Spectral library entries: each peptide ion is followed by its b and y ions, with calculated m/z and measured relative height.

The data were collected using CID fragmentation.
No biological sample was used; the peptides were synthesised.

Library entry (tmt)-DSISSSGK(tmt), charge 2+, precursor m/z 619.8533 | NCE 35
304.18(6%) [y4(2+)]
345.20(40%) [b1]
376.28(20%) [y1]
404.24(21%) [y6(2+)]
432.23(36%) [b2]
433.30(31%) [y2]
447.76(1%) [y7(2+)]
520.33(29%) [y3]
545.31(43%) [b3]
607.36(33%) [y4]
632.35(17%) [b4]
694.39(100%) [y5]
719.38(10%) [b5]
806.41(14%) [b6]
807.48(27%) [y6]
863.43(7%) [b7]
894.51(59%) [y7]

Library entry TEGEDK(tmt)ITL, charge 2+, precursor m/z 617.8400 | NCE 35
231.10(6%) [b2]
233.15(20%) [y2]
288.12(3%) [b3]
346.23(5%) [y3]
417.16(7%) [b4]
445.23(14%) [b6(2+)]
474.28(7%) [y6(2+)]
501.77(63%) [b7(2+)]
502.79(56%) [y7(2+)]
532.19(29%) [b5]
552.29(100%) [b8(2+)]
567.32(26%) [y8(2+)]
703.49(13%) [y4]
818.52(11%) [y5]
889.45(15%) [b6]
947.56(3%) [y6]
1002.53(39%) [b7]
1004.58(22%) [y7]

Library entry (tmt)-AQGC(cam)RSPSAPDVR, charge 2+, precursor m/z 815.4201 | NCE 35
274.19(43%) [y2]
486.29(2%) [b3]
572.78(2%) [y10(2+)]
646.32(1%) [b4]
678.83(13%) [b11(2+)]
728.36(6%) [b12(2+)]
741.39(5%) [y7]
802.42(3%) [b5]
828.42(3%) [y8]
889.45(3%) [b6]
1144.57(4%) [b9]
1356.65(100%) [b11]
1455.72(4%) [b12]

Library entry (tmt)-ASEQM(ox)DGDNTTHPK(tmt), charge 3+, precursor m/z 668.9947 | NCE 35
305.70(8%) [y3(2+)]
356.22(3%) [y4(2+)]
376.28(8%) [y1]
406.75(3%) [y5(2+)]
463.77(18%) [y6(2+)]
473.33(100%) [y2]
517.28(5%) [b3]
549.79(26%) [y8(2+)]
607.30(3%) [y9(2+)]
610.39(11%) [y3]
645.34(5%) [b4]
680.82(5%) [y10(2+)]
711.44(8%) [y4]
744.85(5%) [y11(2+)]
766.83(16%) [b12(2+)]
792.38(3%) [b5]
907.40(16%) [b6]
926.53(3%) [y6]
1079.45(13%) [b8]
1294.54(3%) [b10]
1395.59(5%) [b11]

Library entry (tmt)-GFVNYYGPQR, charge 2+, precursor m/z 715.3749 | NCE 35
287.19(21%) [b1]
400.23(9%) [y3]
434.26(54%) [b2]
457.25(30%) [y4]
533.33(35%) [b3]
620.32(32%) [y5]
647.37(72%) [b4]
783.38(40%) [y6]
810.43(92%) [b5]
897.42(64%) [y7]
973.50(100%) [b6]
996.49(43%) [y8]
1030.52(88%) [b7]
1127.57(2%) [b8]
1143.56(21%) [y9]
1255.63(32%) [b9]